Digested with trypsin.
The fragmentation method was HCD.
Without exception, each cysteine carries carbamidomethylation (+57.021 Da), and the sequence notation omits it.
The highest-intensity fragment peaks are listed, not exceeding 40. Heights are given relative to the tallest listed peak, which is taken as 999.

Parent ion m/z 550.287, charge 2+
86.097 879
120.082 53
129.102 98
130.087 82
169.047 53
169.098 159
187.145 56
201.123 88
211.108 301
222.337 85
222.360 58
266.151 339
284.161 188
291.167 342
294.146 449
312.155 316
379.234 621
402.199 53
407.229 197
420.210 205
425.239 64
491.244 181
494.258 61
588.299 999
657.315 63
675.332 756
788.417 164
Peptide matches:
1) LN(-17.03)TLSPAEGSK	75%
Measured neutral mass: 1098.559 Da
Fragment annotation:
86.097  L/I immonium
129.102  y1-18
130.087  y1-17
169.098  int. PA
201.123  int. LS
211.108  b2
284.161  a3
291.167  y3
294.146  b3-18
312.155  b3
402.199  y4-18
407.229  b4-18
420.210  y4
425.239  b4
491.244  y5
494.258  b5-18
588.299  y6
657.315  y7-18
675.332  y7
788.417  y8